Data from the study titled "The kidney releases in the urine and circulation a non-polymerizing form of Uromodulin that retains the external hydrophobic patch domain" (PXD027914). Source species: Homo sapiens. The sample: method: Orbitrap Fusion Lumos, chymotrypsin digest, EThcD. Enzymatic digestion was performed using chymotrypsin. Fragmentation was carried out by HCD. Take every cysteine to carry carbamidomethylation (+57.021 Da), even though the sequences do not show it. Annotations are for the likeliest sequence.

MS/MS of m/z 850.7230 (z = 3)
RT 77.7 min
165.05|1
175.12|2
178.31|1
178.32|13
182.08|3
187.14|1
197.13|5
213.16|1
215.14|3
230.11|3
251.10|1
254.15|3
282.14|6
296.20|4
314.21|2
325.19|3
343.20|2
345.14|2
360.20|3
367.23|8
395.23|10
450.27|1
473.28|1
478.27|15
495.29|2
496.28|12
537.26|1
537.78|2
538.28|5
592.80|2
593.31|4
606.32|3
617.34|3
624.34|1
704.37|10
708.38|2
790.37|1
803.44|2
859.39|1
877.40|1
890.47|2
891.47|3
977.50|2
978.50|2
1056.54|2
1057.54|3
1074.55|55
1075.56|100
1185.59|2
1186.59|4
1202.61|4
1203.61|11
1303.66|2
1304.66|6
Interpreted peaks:
- 182.08: y1
- 345.14: y2
- 790.37: b9
- 877.40: b10
- 859.39: b10-H2O
- 537.26: b12-H2O^2
Best candidate: SGSKSGNTASLTVSGLQAEDEADYY
Estimated confidence: tentative, 60%
Close rivals: nothing close